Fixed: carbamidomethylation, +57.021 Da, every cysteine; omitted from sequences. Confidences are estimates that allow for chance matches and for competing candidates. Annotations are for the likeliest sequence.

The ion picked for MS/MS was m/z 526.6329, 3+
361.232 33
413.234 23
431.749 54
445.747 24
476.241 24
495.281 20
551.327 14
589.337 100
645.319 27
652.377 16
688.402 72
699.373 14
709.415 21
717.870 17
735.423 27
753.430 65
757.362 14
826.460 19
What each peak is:
- y7 2+, 413.23
- b8 2+, 445.75
- y4, 476.24
- b9 2+, 495.28
- b5, 551.33
- y5, 589.34
- b6, 652.38
- y6, 688.40
- b7-H2O, 735.42
- b7, 753.43
Putative IDs:
- SRPPITTHVLDVSR, highly likely
Modified residues: none
Calculated mass: 1576.8685 Da
Residues whose order the peaks leave open: S1-I5, D11-R14

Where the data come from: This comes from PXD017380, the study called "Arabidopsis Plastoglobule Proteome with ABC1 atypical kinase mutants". Sample species: Arabidopsis thaliana. Proteins were proteolysed with trypsin. Data were collected on Q Exactive.